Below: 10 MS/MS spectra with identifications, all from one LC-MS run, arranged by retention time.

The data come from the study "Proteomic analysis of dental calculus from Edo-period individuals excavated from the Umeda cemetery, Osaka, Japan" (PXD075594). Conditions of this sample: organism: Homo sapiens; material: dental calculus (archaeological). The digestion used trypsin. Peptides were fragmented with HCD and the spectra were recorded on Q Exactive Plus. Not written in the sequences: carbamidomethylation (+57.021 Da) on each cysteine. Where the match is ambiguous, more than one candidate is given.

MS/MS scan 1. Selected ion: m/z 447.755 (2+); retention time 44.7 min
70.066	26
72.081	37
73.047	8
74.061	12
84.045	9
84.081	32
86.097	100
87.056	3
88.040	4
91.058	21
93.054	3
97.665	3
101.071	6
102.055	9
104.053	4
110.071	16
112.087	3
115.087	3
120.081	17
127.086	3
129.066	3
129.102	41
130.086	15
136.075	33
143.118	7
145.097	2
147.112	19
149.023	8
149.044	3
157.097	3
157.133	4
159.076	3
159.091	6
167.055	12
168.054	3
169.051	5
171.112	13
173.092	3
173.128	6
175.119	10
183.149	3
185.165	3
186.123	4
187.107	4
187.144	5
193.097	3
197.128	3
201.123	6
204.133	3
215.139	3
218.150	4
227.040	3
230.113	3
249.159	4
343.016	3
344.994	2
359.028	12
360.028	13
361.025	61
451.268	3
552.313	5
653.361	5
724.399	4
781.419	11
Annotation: 175.119 [y1], 451.268 [y3], 552.313 [y4], 653.361 [y5], 724.399 [y6], 781.419 [y7], 171.112 [b2], 143.118 [a2], 230.113 [internal-GAT], 74.061 [imm T], 86.097 [imm L/I], 112.087 [imm R-NH3], 136.075 [imm Y]
Likeliest peptide: LGATTYIR [very strong]

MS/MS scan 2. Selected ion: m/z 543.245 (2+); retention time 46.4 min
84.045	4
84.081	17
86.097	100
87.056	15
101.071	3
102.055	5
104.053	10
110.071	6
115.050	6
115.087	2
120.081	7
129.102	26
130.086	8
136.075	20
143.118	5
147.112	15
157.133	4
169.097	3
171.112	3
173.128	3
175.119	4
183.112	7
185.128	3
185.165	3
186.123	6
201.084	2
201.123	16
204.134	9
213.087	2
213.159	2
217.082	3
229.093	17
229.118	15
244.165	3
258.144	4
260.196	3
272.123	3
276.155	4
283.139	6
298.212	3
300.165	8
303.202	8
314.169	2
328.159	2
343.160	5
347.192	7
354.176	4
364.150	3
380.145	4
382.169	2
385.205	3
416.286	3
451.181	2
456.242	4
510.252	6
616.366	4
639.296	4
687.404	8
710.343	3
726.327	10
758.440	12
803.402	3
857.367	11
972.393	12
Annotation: 147.112 [y1], 276.155 [y2], 347.192 [y3], 510.252 [y4], 639.296 [y5], 726.327 [y6], 857.367 [y7], 972.393 [y8], 229.118 [b2], 129.102 [y1-H2O], 130.086 [y1-NH3], 258.144 [y2-H2O], 201.123 [a2], 217.082 [internal-SE], 364.150 [internal-EYA], 380.145 [internal-SEY], 451.181 [internal-SEYA], 84.045 [imm E-H2O], 84.081 [imm K-NH3], 86.097 [imm L/I], 102.055 [imm E], 104.053 [imm M], 136.075 [imm Y]
Likeliest peptide: IDMSEYAEK [very strong]

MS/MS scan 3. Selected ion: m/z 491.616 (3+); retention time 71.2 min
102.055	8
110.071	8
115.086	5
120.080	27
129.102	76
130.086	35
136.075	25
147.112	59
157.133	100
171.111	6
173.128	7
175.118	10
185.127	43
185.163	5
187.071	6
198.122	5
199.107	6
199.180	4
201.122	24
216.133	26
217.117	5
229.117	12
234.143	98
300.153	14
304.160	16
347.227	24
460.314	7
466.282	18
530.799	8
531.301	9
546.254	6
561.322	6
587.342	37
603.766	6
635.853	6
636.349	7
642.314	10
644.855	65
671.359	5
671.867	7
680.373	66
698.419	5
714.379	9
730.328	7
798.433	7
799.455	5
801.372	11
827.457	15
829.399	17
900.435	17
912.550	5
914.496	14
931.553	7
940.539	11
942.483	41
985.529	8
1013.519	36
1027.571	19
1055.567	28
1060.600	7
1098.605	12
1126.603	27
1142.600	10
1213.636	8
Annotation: 147.112 [y1], 234.143 [y2], 347.227 [y3], 460.314 [y4], 931.553 [y8], 466.282 [y8²⁺], 1060.600 [y9], 530.799 [y9²⁺], 587.342 [y10²⁺], 644.855 [y11²⁺], 680.373 [y12²⁺], 185.127 [b2], 300.153 [b3], 1013.519 [b9], 1126.603 [b10], 129.102 [y1-H2O], 130.086 [y1-NH3], 216.133 [y2-H2O], 217.117 [y2-NH3], 635.853 [y11-H2O²⁺], 671.867 [y12-NH3²⁺], 157.133 [a2], 985.529 [a9], 1098.605 [a10], 173.128 [internal-LS-CO], 187.071 [internal-AD], 201.122 [internal-LS], 229.117 [internal-DL], 102.055 [imm E], 531.301 [y9²⁺ iso1], 636.349 [y11-H2O²⁺ iso1]
Likeliest peptide: LADLESREVLLSK [very strong]

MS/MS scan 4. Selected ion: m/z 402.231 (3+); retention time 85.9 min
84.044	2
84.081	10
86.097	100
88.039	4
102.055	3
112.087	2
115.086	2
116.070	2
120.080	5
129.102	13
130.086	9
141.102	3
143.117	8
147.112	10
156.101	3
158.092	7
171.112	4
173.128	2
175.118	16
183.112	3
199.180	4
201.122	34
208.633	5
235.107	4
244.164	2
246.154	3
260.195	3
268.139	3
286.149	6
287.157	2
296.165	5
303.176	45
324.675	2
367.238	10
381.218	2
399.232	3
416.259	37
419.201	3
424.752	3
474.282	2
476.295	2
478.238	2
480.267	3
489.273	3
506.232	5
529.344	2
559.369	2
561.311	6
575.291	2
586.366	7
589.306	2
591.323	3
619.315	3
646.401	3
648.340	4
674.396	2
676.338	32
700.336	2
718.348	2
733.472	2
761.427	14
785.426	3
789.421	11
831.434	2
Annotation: 175.118 [y1], 246.154 [y2], 303.176 [y3], 416.259 [y4], 208.633 [y4²⁺], 529.344 [y5], 586.366 [y6], 419.201 [b3], 506.232 [b4], 619.315 [b5], 676.338 [b6], 789.421 [b7], 480.267 [b9²⁺], 158.092 [y1-NH3], 286.149 [y3-NH3], 399.232 [y4-NH3], 88.039 [a1], 235.107 [a2], 478.238 [a4], 591.323 [a5], 648.340 [a6], 761.427 [a7], 143.117 [internal-IG-CO], 171.112 [internal-IG], 173.128 [internal-SI-CO], 183.112 [internal-SI-H2O], 201.122 [internal-SI], 86.097 [imm L/I], 112.087 [imm R-NH3], 120.080 [imm F]
Likeliest peptide: DFRSIGILGAR [very strong]

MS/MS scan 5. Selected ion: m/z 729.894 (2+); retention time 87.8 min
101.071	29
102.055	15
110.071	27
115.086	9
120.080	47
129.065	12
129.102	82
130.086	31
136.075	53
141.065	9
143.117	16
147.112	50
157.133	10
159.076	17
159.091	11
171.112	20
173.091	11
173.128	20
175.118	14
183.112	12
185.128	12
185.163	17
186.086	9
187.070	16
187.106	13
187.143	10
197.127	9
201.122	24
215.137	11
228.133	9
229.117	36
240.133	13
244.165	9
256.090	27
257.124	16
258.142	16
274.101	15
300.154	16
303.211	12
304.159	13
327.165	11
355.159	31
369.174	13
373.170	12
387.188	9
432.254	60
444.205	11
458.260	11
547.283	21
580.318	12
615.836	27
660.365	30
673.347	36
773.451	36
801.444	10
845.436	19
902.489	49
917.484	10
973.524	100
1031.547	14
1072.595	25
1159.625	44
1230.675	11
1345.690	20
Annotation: 147.112 [y1], 303.211 [y2], 432.254 [y3], 547.283 [y4], 660.365 [y5], 773.451 [y6], 902.489 [y7], 973.524 [y8], 1072.595 [y9], 1159.625 [y10], 580.318 [y10²⁺], 1230.675 [y11], 615.836 [y11²⁺], 1345.690 [y12], 673.347 [y12²⁺], 229.117 [b2], 300.154 [b3], 387.188 [b4], 129.102 [y1-H2O], 130.086 [y1-NH3], 369.174 [b4-H2O], 201.122 [a2], 141.065 [internal-AS-H2O], 143.117 [internal-VA-CO], 159.076 [internal-AS], 171.112 [internal-VA], 187.070 [internal-DA], 187.106 [internal-SV], 240.133 [internal-ASV-H2O], 256.090 [internal-DAS-H2O], 258.142 [internal-ASV], 274.101 [internal-DAS], 373.170 [internal-DASV], 102.055 [imm E]
Likeliest peptide: IDASVAELLDERK [very strong]

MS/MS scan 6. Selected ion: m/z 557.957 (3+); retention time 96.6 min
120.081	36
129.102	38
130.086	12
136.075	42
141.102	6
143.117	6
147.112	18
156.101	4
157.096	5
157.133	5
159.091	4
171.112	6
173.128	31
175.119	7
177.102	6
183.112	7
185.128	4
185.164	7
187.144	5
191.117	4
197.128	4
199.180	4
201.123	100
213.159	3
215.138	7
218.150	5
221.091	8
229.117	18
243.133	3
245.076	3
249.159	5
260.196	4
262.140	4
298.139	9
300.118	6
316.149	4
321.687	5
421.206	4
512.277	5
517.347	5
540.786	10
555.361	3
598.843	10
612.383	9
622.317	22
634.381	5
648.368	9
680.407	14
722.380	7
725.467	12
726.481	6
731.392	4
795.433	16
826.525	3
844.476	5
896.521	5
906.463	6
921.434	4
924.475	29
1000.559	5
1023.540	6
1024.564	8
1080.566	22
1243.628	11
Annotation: 147.112 [y1], 260.196 [y2], 517.347 [y4], 680.407 [y5], 795.433 [y6], 924.475 [y7], 1023.540 [y8], 512.277 [y8²⁺], 1080.566 [y9], 540.786 [y9²⁺], 1243.628 [y10], 622.317 [y10²⁺], 722.380 [y12²⁺], 229.117 [b2], 316.149 [b3], 129.102 [y1-H2O], 130.086 [y1-NH3], 906.463 [y7-H2O], 298.139 [b3-H2O], 201.123 [a2], 157.096 [internal-GV], 221.091 [internal-YG], 245.076 [internal-ED], 421.206 [internal-SIYG], 136.075 [imm Y]
Likeliest peptide: DLSIYGVEDYTRIK [very strong]

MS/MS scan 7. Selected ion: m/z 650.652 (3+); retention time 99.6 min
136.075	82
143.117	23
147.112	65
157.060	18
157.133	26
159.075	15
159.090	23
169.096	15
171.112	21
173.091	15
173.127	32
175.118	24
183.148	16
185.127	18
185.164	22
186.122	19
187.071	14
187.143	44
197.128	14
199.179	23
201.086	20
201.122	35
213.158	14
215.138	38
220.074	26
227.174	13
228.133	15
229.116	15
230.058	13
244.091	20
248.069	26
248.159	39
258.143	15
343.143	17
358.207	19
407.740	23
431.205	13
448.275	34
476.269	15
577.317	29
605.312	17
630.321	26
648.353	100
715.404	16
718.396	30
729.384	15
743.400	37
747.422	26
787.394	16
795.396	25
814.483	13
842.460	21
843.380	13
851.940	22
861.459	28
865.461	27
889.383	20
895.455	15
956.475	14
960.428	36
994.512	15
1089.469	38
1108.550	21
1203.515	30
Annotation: 147.112 [y1], 248.159 [y2], 448.275 [y4], 577.317 [y5], 648.353 [y6], 747.422 [y7], 861.459 [y8], 795.396 [y14²⁺], 851.940 [y15²⁺], 895.455 [y16²⁺], 248.069 [b2], 960.428 [b8], 1089.469 [b9], 1203.515 [b10], 230.058 [b2-H2O], 343.143 [b3-H2O], 843.380 [b15-NH3²⁺], 220.074 [a2], 159.090 [imm W]
Likeliest peptide: CSIWRDAAENVAESLTK [very strong]

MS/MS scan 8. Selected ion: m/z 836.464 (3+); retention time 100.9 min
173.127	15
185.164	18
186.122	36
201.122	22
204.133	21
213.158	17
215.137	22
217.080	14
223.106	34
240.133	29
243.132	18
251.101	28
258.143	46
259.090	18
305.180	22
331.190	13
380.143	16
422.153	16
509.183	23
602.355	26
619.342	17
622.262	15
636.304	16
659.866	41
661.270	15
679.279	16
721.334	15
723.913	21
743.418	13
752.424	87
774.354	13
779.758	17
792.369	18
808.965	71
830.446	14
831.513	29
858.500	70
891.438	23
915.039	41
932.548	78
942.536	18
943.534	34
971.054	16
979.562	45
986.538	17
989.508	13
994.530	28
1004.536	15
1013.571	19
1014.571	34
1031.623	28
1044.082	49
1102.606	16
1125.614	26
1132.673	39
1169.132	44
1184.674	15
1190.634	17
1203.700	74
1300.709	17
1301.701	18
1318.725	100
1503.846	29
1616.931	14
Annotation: 204.133 [y2], 305.180 [y3], 932.548 [y9], 1031.623 [y10], 1132.673 [y11], 1203.700 [y12], 602.355 [y12²⁺], 1318.725 [y13], 659.866 [y13²⁺], 723.913 [y14²⁺], 1503.846 [y15], 752.424 [y15²⁺], 1616.931 [y16], 808.965 [y16²⁺], 858.500 [y17²⁺], 915.039 [y18²⁺], 979.562 [y19²⁺], 1044.082 [y20²⁺], 1125.614 [y21²⁺], 1169.132 [y22²⁺], 779.758 [y22³⁺], 258.143 [b3], 792.369 [b7], 891.438 [b8], 186.122 [y2-H2O], 201.122 [y4-NH3²⁺], 1300.709 [y13-H2O], 1301.701 [y13-NH3], 743.418 [y15-H2O²⁺], 971.054 [y19-NH3²⁺], 240.133 [b3-H2O], 774.354 [b7-H2O], 830.446 [p-H2O³⁺], 185.164 [internal-IV-CO], 213.158 [internal-IV], 215.137 [internal-IT], 223.106 [internal-SY-CO], 243.132 [internal-EI], 251.101 [internal-SY], 259.090 [internal-EE], 380.143 [internal-SYE], 422.153 [internal-YEE], 509.183 [internal-SYEE]
Likeliest peptide: GLSYEEIVLGKDATVTSVRAITGK [very strong]

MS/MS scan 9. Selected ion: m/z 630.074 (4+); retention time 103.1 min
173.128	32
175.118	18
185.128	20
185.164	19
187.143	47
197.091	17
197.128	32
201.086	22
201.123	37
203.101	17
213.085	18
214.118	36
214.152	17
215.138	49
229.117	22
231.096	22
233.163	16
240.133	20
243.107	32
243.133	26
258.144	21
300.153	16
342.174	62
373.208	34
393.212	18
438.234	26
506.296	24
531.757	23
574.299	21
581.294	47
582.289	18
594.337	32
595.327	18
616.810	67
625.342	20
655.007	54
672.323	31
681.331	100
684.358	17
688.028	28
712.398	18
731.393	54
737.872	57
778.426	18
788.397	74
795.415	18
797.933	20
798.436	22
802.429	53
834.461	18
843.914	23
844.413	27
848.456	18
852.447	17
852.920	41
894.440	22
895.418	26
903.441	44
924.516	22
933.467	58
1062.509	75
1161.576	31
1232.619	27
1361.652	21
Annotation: 438.234 [y4], 594.337 [y5], 731.393 [y6], 802.429 [y7], 933.467 [y8], 1062.509 [y9], 531.757 [y9²⁺], 1161.576 [y10], 581.294 [y10²⁺], 1232.619 [y11], 616.810 [y11²⁺], 1361.652 [y12], 681.331 [y12²⁺], 737.872 [y13²⁺], 788.397 [y14²⁺], 852.920 [y15²⁺], 903.441 [y16²⁺], 214.118 [b2], 342.174 [b3], 712.398 [b7], 672.323 [y12-H2O²⁺], 843.914 [y15-H2O²⁺], 844.413 [y15-NH3²⁺], 894.440 [y16-H2O²⁺], 197.091 [b2-NH3], 582.289 [b6-NH3], 173.128 [internal-SL-CO], 187.143 [internal-LT-CO], 197.128 [internal-LT-H2O], 201.086 [internal-EA], 201.123 [internal-SL], 203.101 [internal-TE-CO], 213.085 [internal-TE-H2O], 215.138 [internal-LT], 229.117 [internal-VE], 231.096 [internal-TE], 240.133 [internal-IGS-H2O], 243.107 [internal-NQ], 243.133 [internal-LE], 258.144 [internal-IGS], 300.153 [internal-EAV]
Likeliest peptide: VNQIGSLTETLEAVEMAHRAGYK [very strong]

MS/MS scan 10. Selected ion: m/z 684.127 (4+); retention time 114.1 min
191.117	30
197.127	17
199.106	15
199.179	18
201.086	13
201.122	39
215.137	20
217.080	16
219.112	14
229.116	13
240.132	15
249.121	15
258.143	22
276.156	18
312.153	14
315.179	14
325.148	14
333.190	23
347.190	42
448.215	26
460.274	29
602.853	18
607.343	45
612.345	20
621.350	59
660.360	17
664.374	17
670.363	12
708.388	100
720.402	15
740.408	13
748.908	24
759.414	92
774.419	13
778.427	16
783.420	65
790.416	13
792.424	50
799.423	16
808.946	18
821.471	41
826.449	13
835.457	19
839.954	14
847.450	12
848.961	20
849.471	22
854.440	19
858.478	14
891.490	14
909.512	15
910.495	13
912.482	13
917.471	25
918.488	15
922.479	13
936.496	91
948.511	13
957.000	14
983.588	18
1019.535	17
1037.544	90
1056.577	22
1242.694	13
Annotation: 276.156 [y2], 347.190 [y3], 460.274 [y4], 607.343 [y5], 708.388 [y6], 821.471 [y7], 936.496 [y8], 1037.544 [y9], 333.190 [b3], 448.215 [b4], 621.350 [b12²⁺], 720.402 [b14²⁺], 748.908 [b15²⁺], 792.424 [b16²⁺], 848.961 [b17²⁺], 957.000 [b19²⁺], 258.143 [y2-H2O], 918.488 [y8-H2O], 1019.535 [y9-H2O], 315.179 [b3-H2O], 612.345 [b12-H2O²⁺], 783.420 [b16-H2O²⁺], 839.954 [b17-H2O²⁺], 197.127 [internal-VP], 199.106 [internal-PT], 201.086 [internal-AE], 201.122 [internal-SL], 215.137 [internal-LT], 217.080 [internal-TD], 229.116 [internal-DL], 249.121 [internal-TF]
Likeliest peptide: GKFDGLAVRVPTPTGSLTDLTFIAEK [very strong]